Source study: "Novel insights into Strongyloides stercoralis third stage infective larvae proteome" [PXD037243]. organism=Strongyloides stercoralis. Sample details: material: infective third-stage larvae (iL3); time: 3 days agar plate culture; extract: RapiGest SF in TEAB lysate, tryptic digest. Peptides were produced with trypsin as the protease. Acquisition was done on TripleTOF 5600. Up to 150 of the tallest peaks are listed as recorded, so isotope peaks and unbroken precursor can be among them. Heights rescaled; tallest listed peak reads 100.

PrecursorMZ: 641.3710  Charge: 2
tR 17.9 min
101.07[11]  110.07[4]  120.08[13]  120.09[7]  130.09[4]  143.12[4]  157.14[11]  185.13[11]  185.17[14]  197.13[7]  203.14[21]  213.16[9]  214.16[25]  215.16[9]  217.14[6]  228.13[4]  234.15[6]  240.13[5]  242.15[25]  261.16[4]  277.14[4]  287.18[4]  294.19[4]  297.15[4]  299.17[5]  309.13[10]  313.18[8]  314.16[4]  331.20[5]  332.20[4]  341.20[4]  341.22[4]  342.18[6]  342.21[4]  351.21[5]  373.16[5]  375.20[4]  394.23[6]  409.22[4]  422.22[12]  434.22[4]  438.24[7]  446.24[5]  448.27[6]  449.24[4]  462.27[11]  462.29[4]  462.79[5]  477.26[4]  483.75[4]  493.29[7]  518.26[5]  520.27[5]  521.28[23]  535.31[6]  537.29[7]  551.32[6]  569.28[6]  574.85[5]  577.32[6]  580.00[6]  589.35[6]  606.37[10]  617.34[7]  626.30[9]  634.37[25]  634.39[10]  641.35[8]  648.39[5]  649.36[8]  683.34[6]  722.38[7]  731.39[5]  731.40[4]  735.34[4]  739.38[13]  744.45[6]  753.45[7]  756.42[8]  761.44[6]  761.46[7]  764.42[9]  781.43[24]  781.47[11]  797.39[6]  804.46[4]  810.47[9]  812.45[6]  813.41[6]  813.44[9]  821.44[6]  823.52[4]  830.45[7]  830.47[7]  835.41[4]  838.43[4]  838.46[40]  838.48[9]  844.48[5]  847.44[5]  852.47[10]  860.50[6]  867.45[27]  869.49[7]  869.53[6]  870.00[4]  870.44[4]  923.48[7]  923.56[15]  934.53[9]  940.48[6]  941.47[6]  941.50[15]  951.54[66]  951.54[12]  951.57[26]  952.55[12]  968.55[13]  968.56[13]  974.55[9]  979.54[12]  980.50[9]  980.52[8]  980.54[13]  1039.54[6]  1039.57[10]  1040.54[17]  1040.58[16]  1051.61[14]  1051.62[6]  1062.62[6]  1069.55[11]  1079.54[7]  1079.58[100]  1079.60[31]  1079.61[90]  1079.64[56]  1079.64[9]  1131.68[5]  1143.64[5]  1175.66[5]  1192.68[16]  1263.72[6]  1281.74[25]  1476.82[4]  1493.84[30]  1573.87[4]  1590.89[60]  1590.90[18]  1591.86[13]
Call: VLGNHLFGLQIA
Reliability: 99%
Close rivals: -
Chemical formula: C60H96N16O15
Monoisotopic mass: 1280.7241 Da
Precursor error: +2.6 ppm
Explained intensity: 18%
Cleavages seen: 8 of 11
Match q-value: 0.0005
Order not fixed by the main ion series: V1-L2, G3-H5
Assigned peaks: 203.14: y_2 | 331.20: y_3 | 761.46: y_7 | 213.16: b_2 | 521.28: b_5 | 634.37: b_6 | 781.43: b_7 | 838.46: b_8 | 951.54: b_9 | 1079.60: b_10 | 1192.68: b_11 | 617.34: b_6-17 | 764.42: b_7-17 | 821.44: b_8-17 | 934.53: b_9-17 | 1175.66: b_11-17 | 185.17: a_2 | 606.37: a_6 | 1051.61: a_10 | 110.07: Imm-H
Apparently also in the isolation window: ALFPPVSHVNVLAETLSK, charge 3, m/z 641.37; its peaks: 185.13: b_2 | 234.15: y_2 | 448.27: y_4 | 761.44: y_7 | 974.55: y_9 | 1493.84: y_14 | 1590.89: y_15